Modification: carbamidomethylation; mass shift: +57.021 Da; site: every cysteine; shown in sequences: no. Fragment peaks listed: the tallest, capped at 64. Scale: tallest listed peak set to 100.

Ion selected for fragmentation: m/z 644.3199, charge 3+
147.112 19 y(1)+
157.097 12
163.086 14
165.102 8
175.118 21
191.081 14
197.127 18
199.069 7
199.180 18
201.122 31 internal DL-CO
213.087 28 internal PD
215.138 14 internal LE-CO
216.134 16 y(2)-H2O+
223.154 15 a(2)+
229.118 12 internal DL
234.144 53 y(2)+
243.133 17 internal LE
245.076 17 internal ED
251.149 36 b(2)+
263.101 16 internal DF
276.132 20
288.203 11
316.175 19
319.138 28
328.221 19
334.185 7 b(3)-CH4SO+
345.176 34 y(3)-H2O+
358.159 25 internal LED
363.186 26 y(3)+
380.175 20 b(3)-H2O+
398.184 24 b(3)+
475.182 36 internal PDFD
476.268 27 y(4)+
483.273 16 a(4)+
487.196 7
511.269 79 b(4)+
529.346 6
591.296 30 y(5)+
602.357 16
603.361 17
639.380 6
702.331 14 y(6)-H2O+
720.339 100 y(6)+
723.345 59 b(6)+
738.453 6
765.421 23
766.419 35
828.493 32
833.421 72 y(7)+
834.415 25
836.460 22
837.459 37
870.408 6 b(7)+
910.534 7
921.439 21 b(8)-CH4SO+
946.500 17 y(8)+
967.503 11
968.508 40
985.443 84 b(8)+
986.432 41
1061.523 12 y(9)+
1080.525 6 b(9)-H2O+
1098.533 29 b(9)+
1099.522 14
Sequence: HLM[Oxidation]LPDFDLLEDIESK, probability 99%
Precursor error: -0.8 ppm
Share of listed intensity explained: 65%
Backbone bonds with an ion: 13 of 15
Protein match: X-ray repair cross-complementing protein 5 (XRCC5, P13010)
Precursor neutral mass: 1929.938 Da

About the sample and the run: The specimen is from Homo sapiens. Sample conditions: material: primary meningeal cells; extract: tryptic digest, total proteome. The peptides result from digestion with trypsin. These spectra were measured on Q Exactive HF.